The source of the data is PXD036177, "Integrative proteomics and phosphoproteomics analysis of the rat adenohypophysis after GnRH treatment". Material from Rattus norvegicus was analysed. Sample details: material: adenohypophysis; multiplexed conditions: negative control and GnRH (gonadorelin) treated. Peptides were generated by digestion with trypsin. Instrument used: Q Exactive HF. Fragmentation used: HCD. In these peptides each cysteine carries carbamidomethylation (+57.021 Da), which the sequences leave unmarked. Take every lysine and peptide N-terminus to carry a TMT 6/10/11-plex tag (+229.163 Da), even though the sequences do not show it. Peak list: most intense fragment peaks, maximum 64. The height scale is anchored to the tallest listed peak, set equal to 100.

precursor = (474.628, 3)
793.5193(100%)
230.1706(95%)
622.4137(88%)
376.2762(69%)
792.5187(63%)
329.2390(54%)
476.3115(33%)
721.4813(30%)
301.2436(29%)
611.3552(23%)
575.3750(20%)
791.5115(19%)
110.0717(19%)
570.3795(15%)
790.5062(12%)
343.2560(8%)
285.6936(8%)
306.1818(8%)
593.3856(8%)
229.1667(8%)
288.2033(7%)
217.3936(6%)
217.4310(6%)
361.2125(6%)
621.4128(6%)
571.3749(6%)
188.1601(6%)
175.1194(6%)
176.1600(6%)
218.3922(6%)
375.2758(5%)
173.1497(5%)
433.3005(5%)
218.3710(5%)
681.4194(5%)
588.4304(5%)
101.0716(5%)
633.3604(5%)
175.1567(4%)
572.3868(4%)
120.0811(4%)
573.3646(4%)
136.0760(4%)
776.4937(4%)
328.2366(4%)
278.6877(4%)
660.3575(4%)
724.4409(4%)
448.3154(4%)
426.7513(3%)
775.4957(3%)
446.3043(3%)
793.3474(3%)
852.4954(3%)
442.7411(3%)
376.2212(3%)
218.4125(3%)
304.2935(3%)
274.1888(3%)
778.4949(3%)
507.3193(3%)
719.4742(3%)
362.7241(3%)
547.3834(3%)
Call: LMHIQPPK
Probability: 0.95
Elemental formula: C60[13C]8H114N14[15N]2O14S
Share of listed intensity explained: 30%
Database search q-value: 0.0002
Protein: Mediator of RNA polymerase II transcription subunit 19 (Med19, D3ZAP1)
Protein positions: 165-172
Observed mass: 1420.862 Da
Order taken from the database: M2-H3
Ions assigned: 376.2762 = y1 | 570.3795 = y3 | 285.6936 = y3^2 | 343.2560 = b1 | 611.3552 = b3 | 306.1818 = b3^2 | 724.4409 = b4 | 362.7241 = b4^2 | 852.4954 = b5 | 426.7513 = b5^2 | 681.4194 = y4-17 | 446.3043 = a2 | 101.0716 = immonium Q | 110.0717 = immonium H | 230.1706 = tag ion